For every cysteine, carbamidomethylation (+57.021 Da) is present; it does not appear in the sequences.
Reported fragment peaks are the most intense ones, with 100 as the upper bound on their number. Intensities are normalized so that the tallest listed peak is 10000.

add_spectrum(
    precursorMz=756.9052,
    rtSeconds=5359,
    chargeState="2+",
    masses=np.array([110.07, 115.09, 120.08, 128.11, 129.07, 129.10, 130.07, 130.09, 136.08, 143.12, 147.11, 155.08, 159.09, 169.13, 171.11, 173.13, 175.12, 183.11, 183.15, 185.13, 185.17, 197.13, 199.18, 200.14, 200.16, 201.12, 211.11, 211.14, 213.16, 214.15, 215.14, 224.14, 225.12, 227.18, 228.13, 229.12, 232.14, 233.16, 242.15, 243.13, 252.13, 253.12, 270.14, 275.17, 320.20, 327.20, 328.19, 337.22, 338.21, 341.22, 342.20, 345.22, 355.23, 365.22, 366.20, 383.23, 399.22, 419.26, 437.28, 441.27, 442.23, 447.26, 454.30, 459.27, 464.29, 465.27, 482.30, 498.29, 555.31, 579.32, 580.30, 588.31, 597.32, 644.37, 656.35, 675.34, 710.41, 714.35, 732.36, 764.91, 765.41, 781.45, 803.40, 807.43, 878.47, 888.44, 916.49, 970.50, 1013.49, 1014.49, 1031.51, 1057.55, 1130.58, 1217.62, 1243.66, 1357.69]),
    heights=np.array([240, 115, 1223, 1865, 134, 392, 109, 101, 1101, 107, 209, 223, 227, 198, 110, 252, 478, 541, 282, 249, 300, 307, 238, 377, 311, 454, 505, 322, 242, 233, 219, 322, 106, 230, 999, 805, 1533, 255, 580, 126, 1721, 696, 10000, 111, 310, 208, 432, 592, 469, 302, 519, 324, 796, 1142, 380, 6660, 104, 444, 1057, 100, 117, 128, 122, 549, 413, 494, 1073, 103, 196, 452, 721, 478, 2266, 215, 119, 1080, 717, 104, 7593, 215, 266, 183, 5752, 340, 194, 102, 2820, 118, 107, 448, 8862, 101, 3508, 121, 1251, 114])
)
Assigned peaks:
mz,ion
175.12,y1 +R
232.14,y2 +G
345.22,y3 +I
459.27,y4 +N
588.31,y5 +E
675.34,y6 +S
732.36,y7 +G
803.40,y8 +A
916.49,y9 +L
1031.51,y10 +D
1130.58,y11 +V
1243.66,y12 +L
270.14,b2 +[Acetyl]-LN
383.23,b3 +L
482.30,b4 +V
597.32,b5 +D
710.41,b6 +L
781.45,b7 +A
714.35,y7-H2O
1013.49,y10-H2O
1014.49,y10-NH3
252.13,b2-H2O
253.12,b2-NH3
365.22,b3-H2O
366.20,b3-NH3
464.29,b4-H2O
465.27,b4-NH3
579.32,b5-H2O
580.30,b5-NH3
128.11,a1
242.15,a2
355.23,a3
454.30,a4
129.07,internal-AG
143.12,internal-IG-CO
171.11,internal-IG
185.13,internal-LA
185.17,internal-LV-CO
200.14,internal-NL-CO
201.12,internal-DL-CO
213.16,internal-LV
228.13,internal-NL
229.12,internal-DL
327.20,internal-NLV
328.19,internal-LVD
399.22,internal-VDLA
441.27,internal-LVDL
442.23,internal-NLVD
Shortlist: {"[Acetyl]-LNLVDLAGSENIGR": "near certain, 99%"}
Monoisotopic mass: 1511.7944 Da; Intensity explained: 83%; Cleavages seen: 12 of 13; Protein: Kinesin-like protein KIF11 (KIF11, P52732); Location: 261-274; Organism: Homo sapiens

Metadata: The sample was prepared from Homo sapiens. Experimental condition: strain: A549; material: cells; treatment: TNF-alpha; extract: FLAG-TNF receptor complex pull-down, in-gel digestion; method: SILAC labelling; fraction: 2. Enzyme used for proteolysis: trypsin. Dissociation method: HCD.